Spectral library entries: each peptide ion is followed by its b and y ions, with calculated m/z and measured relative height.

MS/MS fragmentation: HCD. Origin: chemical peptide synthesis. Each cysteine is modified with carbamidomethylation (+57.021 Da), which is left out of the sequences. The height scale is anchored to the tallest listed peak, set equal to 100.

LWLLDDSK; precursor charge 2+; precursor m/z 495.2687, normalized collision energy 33
147.1128 Th, 8 = y1
234.1448 Th, 42 = y2
300.1707 Th, 43 = b2
349.1718 Th, 22 = y3
413.2547 Th, 3 = b3
464.1987 Th, 31 = y4
577.2828 Th, 43 = y5
690.3668 Th, 100 = y6
876.4462 Th, 23 = y7

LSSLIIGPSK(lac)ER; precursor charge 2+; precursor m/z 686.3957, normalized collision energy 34
175.1190 Th, 10 = y1
201.1234 Th, 12 = b2
288.1554 Th, 16 = b3
304.1616 Th, 2 = y2
373.1956 Th, 1 = y6^2
401.2395 Th, 21 = b4
429.7376 Th, 1 = y7^2
504.2776 Th, 1 = y3
514.3235 Th, 7 = b5
591.3097 Th, 1 = y4
688.3624 Th, 34 = y5
745.3839 Th, 100 = y6
858.4680 Th, 91 = y7
971.5520 Th, 32 = y8
1084.6361 Th, 5 = y9
1171.6681 Th, 6 = y10
1258.7002 Th, 3 = y11

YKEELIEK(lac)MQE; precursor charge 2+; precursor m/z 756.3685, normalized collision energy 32
148.0604 Th, 45 = y1
276.1190 Th, 100 = y2
292.1656 Th, 30 = b2
332.1711 Th, 28 = b5^2
407.1595 Th, 51 = y3
421.2082 Th, 20 = b3
425.2048 Th, 1 = y6^2
550.2507 Th, 24 = b4
553.2924 Th, 20 = b8^2
607.2756 Th, 20 = y4
663.3348 Th, 41 = b5
736.3182 Th, 6 = y5
776.4189 Th, 58 = b6
905.4615 Th, 32 = b7
962.4863 Th, 4 = y7
1105.5775 Th, 59 = b8
1236.6180 Th, 23 = b9
1364.6766 Th, 2 = b10

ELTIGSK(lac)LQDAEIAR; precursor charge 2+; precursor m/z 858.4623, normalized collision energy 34
175.1190 Th, 7 = y1
243.1339 Th, 16 = b2
246.1561 Th, 8 = y2
344.1816 Th, 16 = b3
359.2401 Th, 8 = y3
457.2657 Th, 1 = b4
488.2827 Th, 5 = y4
514.2871 Th, 1 = b5
558.3064 Th, 1 = y9^2
559.3198 Th, 23 = y5
601.8224 Th, 1 = y10^2
630.3331 Th, 1 = y11^2
674.3468 Th, 16 = y6
686.8752 Th, 1 = y12^2
737.3990 Th, 1 = y13^2
801.4352 Th, 1 = b7
802.4053 Th, 32 = y7
915.4894 Th, 40 = y8
1115.6055 Th, 17 = y9
1202.6376 Th, 23 = y10
1259.6591 Th, 100 = y11
1372.7430 Th, 17 = y12
1473.7908 Th, 9 = y13

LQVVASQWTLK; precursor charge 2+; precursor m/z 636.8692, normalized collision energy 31
147.1128 Th, 98 = y1
242.1499 Th, 100 = b2
260.1969 Th, 6 = y2
341.2183 Th, 29 = b3
361.2445 Th, 6 = y3
440.2867 Th, 1 = b4
466.7636 Th, 1 = y8^2
516.2979 Th, 1 = y9^2
547.3239 Th, 18 = y4
580.3271 Th, 1 = y10^2
598.3559 Th, 2 = b6
675.3824 Th, 6 = y5
762.4145 Th, 17 = y6
833.4516 Th, 34 = y7
912.4938 Th, 1 = b8
932.5200 Th, 33 = y8
1031.5884 Th, 46 = y9
1159.6470 Th, 2 = y10